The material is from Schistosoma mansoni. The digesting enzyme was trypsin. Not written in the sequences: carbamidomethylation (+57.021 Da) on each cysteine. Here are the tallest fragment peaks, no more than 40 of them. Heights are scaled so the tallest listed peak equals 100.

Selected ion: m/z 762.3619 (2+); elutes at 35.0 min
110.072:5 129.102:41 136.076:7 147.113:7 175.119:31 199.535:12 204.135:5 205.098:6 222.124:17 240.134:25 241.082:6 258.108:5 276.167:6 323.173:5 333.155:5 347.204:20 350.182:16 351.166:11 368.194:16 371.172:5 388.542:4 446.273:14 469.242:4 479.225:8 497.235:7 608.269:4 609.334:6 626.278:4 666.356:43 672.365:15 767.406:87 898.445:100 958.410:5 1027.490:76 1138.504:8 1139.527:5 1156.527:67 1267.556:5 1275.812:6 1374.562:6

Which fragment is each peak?
| m/z | ion |
|---|---|
| 175.119 | y1+ +R |
| 276.167 | y2+ +T |
| 347.204 | y3+ +A |
| 446.273 | y4+ +V |
| 609.334 | y5+ +Y |
| 666.356 | y6+ +G |
| 767.406 | y7+ +T |
| 898.445 | y8+ +M |
| 1027.490 | y9+ +E |
| 1156.527 | y10+ +E |
| 240.134 | b2+ +(pyro)-QK |
| 368.194 | b3+ +Q |
| 497.235 | b4+ +E |
| 626.278 | b5+ +E |
| 1267.556 | y11-NH3+ |
| 222.124 | b2-H2O+ |
| 350.182 | b3-H2O+ |
| 351.166 | b3-NH3+ |
| 479.225 | b4-H2O+ |
| 608.269 | b5-H2O+ |
| 469.242 | a4+ |
| 258.108 | int(QE) |
| 136.076 | immonium Y |

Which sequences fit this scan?
(pyro)-QKQEEMTGYVATR (0.99)

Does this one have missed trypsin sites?
1 missed: after K2.

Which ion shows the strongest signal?
That peak, m/z 898.445, is y8+: the last 8 residues (MTGYVATR), charge 1+.

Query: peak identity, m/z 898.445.
mz=898.445; ion=y8+; description=the last 8 residues (MTGYVATR), charge 1+

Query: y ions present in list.
y1, y2, y3, y4, y5, y6, y7, y8, y9 and y10.